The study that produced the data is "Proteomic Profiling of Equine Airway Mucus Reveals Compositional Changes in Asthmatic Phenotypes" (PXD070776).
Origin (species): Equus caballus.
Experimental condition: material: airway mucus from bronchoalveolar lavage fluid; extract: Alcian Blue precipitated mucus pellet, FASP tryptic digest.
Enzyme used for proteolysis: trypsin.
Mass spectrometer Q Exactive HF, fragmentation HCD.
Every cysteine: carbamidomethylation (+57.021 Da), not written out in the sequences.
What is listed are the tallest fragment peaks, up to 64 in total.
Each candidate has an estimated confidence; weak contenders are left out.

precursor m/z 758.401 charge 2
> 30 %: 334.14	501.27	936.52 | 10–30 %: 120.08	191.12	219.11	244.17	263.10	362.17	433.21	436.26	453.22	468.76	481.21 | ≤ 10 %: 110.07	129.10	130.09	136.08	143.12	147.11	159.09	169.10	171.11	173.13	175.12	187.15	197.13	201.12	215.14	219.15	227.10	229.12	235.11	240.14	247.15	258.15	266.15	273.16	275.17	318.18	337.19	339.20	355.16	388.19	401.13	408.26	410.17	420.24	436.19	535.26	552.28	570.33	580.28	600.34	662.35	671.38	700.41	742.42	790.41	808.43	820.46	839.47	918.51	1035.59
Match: AFDFVPPAAVPEQK (high, 99%)
Explained intensity: 80%; Backbone bonds with an ion: 10 of 13; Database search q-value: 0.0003; Neutral mass: 1514.787 Da
Fragment annotation:
- 147.11: y1
- 275.17: y2
- 501.27: y4
- 600.34: y5
- 671.38: y6
- 839.47: y8
- 420.24: y8++
- 936.52: y9
- 468.76: y9++
- 1035.59: y10
- 219.11: b2
- 334.14: b3
- 481.21: b4
- 580.28: b5
- 129.10: y1-H2O
- 130.09: y1-NH3
- 258.15: y2-NH3
- 918.51: y9-H2O
- 191.12: a2
- 453.22: a4
- 552.28: a5
- 143.12: internal AV-CO
- 169.10: internal PA
- 171.11: internal AV
- 197.13: internal VP
- 219.15: internal FV-CO
- 227.10: internal PE
- 235.11: internal FD-CO
- 240.14: internal PAA
- 247.15: internal FV
- 263.10: internal FD
- 266.15: internal PPA
- 337.19: internal PPAA
- 339.20: internal PAAV
- 355.16: internal PEQ
- 362.17: internal DFV
- 410.17: internal FDF
- 436.26: internal PPAAV
- 120.08: immonium F